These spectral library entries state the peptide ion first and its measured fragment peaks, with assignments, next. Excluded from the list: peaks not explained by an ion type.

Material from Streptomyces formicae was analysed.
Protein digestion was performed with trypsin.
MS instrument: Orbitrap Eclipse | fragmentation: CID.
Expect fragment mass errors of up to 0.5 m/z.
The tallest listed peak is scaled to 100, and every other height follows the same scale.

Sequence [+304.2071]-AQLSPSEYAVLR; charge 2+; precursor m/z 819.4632
376.18 56 b1
504.27 53 b2
589.42 17 a3
617.40 66 b3
621.37 52 y5
704.43 89 b4
801.41 25 b5
810.44 45 parent-H2O²⁺
934.44 85 y8
935.53 16 y8 isotope
1017.53 38 b7
1021.49 100 y9
1134.57 59 y10
1245.58 13 y11-NH3
1251.70 18 b9
1262.69 91 y11
1263.72 19 y11 isotope
1333.67 20 b10-NH3
1350.67 19 b10
1463.76 39 b11
Estimated confidence: 0.99